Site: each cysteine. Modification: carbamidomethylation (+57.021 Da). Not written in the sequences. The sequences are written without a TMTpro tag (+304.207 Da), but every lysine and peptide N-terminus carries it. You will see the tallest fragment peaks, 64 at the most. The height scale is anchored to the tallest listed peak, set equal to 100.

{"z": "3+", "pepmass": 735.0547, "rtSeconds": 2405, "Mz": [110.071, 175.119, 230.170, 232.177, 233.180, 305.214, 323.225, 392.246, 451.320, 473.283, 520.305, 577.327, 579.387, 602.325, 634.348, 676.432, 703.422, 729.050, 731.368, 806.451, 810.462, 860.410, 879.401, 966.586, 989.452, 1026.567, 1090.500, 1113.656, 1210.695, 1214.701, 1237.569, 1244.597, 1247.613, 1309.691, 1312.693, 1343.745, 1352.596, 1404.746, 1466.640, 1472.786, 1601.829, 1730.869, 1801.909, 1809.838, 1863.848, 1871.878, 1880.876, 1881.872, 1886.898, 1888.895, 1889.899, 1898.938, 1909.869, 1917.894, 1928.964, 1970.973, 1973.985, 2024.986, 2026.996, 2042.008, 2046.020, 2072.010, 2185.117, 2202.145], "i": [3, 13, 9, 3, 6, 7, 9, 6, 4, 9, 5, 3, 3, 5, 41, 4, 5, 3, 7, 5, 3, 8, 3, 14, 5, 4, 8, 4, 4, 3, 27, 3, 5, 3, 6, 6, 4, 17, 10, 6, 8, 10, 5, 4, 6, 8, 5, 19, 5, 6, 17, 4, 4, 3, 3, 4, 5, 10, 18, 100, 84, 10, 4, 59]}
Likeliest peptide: KNDFTEEEEAQVR, probability 99%
Elemental formula: C82[13C]14H153N21[15N]4O33; Cleavages seen: 11 of 12; From protein: S-phase kinase-associated protein 1 (Skp1, Q6PEC4); Organism: Rattus norvegicus
Peak labels: {"175.119": "y1", "305.214": "tag ion", "473.283": "y4", "602.325": "y5", "729.050": "precursor-H2O^3", "731.368": "y6", "860.410": "y7", "966.586": "b3", "989.452": "y8", "1090.500": "y9", "1113.656": "b4", "1214.701": "b5", "1237.569": "y10", "1343.745": "b6", "1352.596": "y11", "1466.640": "y12", "1472.786": "b7", "1601.829": "b8", "1730.869": "b9", "1801.909": "b10"}

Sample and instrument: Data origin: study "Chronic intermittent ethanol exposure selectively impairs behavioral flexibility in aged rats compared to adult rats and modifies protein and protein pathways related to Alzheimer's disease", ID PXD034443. Derived from Rattus norvegicus. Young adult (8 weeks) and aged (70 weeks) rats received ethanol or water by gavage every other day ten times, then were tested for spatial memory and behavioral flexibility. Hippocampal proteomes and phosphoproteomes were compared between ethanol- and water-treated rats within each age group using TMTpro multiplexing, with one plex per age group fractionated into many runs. Experimental condition: material: hippocampus; time: aged (70 weeks old at start); tmt mix: ethanol gavage and water gavage rats; fraction: 17. Cleaved with trypsin. Analysis was carried out on Q Exactive HF.